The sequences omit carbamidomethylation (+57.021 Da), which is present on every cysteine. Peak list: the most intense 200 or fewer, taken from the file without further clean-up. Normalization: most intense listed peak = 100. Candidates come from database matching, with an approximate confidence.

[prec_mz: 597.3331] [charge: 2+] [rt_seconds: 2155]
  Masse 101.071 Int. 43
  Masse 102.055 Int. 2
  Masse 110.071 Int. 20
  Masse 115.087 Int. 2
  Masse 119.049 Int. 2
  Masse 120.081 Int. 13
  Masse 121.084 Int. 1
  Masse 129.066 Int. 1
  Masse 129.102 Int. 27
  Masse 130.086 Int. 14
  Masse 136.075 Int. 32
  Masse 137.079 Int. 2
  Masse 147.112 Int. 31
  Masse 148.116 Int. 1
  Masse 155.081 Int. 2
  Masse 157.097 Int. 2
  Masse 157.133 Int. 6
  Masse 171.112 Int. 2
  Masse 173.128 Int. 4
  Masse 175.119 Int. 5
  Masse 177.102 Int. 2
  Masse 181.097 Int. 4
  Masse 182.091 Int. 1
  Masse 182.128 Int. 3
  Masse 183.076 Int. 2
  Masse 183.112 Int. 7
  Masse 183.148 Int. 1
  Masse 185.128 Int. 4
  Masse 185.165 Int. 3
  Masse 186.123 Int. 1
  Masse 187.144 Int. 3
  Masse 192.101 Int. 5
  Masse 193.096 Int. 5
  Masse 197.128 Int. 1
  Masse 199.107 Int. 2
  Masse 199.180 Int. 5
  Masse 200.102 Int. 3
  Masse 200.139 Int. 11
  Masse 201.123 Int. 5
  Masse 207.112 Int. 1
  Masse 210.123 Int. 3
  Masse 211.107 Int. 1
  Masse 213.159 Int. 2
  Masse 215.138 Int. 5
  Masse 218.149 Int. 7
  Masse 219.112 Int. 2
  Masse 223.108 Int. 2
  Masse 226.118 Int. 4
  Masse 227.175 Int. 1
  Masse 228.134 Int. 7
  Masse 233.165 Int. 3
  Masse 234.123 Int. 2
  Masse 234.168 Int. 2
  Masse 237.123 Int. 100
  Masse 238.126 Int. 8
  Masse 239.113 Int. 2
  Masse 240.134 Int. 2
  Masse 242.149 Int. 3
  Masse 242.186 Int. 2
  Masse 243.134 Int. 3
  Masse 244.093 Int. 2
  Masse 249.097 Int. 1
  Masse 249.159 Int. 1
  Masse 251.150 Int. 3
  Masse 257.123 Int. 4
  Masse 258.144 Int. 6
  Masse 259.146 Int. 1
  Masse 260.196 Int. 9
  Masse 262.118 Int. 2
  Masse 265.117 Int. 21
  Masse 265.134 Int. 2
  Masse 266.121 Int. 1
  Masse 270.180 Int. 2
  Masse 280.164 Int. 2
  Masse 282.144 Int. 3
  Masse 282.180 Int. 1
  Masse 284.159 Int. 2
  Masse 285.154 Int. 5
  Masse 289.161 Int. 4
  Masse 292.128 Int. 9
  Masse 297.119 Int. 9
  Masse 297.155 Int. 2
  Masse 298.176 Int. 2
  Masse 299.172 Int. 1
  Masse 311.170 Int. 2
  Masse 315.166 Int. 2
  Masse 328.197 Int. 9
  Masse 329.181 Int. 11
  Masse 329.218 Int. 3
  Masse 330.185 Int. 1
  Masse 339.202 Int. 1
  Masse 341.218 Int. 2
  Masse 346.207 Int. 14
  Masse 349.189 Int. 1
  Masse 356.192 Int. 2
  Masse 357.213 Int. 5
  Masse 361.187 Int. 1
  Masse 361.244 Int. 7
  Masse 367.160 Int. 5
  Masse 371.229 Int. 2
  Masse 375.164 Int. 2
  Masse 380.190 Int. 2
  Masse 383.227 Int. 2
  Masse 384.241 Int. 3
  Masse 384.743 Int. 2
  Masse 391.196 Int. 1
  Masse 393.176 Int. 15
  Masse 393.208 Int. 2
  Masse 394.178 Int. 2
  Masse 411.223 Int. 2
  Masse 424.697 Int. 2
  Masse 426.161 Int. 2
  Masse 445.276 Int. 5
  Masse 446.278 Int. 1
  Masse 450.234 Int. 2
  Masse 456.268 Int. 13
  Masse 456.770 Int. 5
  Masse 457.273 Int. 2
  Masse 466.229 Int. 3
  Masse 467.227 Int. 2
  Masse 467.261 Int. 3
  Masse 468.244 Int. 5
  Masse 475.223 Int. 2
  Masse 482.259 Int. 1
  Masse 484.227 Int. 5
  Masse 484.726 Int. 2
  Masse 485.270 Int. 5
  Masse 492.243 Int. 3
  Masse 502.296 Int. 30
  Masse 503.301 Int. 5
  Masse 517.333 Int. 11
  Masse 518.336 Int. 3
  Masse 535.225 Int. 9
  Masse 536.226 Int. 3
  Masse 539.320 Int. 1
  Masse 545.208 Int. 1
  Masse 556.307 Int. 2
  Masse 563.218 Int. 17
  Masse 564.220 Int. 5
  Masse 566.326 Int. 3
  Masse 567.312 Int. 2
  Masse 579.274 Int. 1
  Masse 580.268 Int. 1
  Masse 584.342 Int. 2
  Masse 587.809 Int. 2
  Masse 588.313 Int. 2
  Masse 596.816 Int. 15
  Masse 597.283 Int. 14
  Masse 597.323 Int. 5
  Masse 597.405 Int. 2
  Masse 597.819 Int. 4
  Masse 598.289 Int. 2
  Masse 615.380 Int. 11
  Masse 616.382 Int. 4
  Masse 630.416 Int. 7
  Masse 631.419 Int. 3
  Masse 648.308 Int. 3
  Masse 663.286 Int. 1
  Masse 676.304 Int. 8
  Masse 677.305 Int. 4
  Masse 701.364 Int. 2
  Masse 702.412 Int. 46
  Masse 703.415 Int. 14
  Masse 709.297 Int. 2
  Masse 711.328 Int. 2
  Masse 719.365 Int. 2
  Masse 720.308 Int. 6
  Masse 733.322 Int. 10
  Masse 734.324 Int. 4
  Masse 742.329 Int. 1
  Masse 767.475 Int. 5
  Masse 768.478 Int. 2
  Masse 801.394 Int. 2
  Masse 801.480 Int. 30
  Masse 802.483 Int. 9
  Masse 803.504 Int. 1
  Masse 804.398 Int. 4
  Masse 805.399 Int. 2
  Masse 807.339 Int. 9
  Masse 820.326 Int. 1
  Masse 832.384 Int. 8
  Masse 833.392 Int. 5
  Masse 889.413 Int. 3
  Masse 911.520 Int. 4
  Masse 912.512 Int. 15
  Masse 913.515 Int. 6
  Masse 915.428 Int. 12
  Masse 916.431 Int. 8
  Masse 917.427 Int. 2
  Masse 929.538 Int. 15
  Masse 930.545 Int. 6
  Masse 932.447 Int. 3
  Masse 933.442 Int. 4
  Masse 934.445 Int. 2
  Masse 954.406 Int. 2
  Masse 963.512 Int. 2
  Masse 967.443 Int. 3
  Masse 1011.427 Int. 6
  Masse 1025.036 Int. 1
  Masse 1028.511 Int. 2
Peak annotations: 147.112 = y1, 218.149 = y2, 346.207 = y3, 445.276 = y4, 502.296 = y5, 615.380 = y6, 702.412 = y7, 801.480 = y8, 929.538 = y9, 265.117 = b2, 393.176 = b3, 492.243 = b4, 579.274 = b5, 129.102 = y1-H2O, 130.086 = y1-NH3, 200.139 = y2-H2O, 201.123 = y2-NH3, 328.197 = y3-H2O, 329.181 = y3-NH3, 485.270 = y5-NH3, 911.520 = y9-H2O, 912.512 = y9-NH3, 456.268 = y9-H2O++, 375.164 = b3-H2O, 237.123 = a2, 597.323 = p++, 157.097 = int. GV, 171.112 = int. LG, 200.102 = int. QA, 228.134 = int. QV, 240.134 = int. SLG-H2O, 258.144 = int. SLG, 270.180 = int. LGV, 285.154 = int. GVQ, 292.128 = int. YQ, 297.155 = int. QVS-H2O, 299.172 = int. VQA, 315.166 = int. QVS, 356.192 = int. GVQA, 357.213 = int. VSLG, 391.196 = int. YQV, 101.071 = imm Q, 136.075 = imm Y, 137.079 = imm Y isotope, 148.116 = y1 isotope, 238.126 = a2 isotope, 259.146 = int. SLG isotope, 266.121 = b2 isotope, 330.185 = y3-NH3 isotope, 394.178 = b3 isotope, 446.278 = y4 isotope, 456.770 = y9-H2O++ isotope, 457.273 = y9-H2O++ 2nd isotope, 503.301 = y5 isotope, 616.382 = y6 isotope, 703.415 = y7 isotope, 802.483 = y8 isotope, 913.515 = y9-NH3 isotope, 930.545 = y9 isotope
Leading candidate: TYQVSLGVQAK
Estimated confidence: confident
Theoretical neutral mass: 1192.6452 Da
Precursor mass error: +5.4 ppm
Share of listed intensity explained: 56%
Measured neutral mass: 1192.652 Da

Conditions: The origin of the sample is Actinia fragacea. Recorded for this sample: material: nematocysts; extract: SDT buffer protein extract, trypsin digest. Protease: trypsin. Acquisition was done on Q Exactive HF.